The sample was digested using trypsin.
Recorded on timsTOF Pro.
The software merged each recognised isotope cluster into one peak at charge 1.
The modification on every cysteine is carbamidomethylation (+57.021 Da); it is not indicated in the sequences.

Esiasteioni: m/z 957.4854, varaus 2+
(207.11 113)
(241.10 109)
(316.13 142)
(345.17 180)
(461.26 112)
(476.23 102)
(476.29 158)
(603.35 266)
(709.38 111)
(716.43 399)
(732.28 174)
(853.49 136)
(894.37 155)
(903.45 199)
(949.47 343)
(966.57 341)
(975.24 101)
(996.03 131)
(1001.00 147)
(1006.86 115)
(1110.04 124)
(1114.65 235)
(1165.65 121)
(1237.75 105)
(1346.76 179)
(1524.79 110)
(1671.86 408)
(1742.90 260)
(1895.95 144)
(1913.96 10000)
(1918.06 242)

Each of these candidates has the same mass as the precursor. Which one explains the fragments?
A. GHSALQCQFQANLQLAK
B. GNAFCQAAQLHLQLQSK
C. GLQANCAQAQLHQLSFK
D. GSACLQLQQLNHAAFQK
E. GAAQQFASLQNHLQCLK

B, peptide GNAFCQAAQLHLQLQSK. b and y ions that find a matching peak: 0 for A, 8 for B, 0 for C, 0 for D and 0 for E.

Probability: 99%
Marked peaks:
  1913.96 p
  1671.86 y14
  716.43 y6
  966.57 y8
  603.35 y5
  1742.90 y15
  345.17 y3-NH3
  1346.76 y12-H2O
  732.28 b7-NH3
  853.49 y7
  1165.65 y10
  1524.79 y13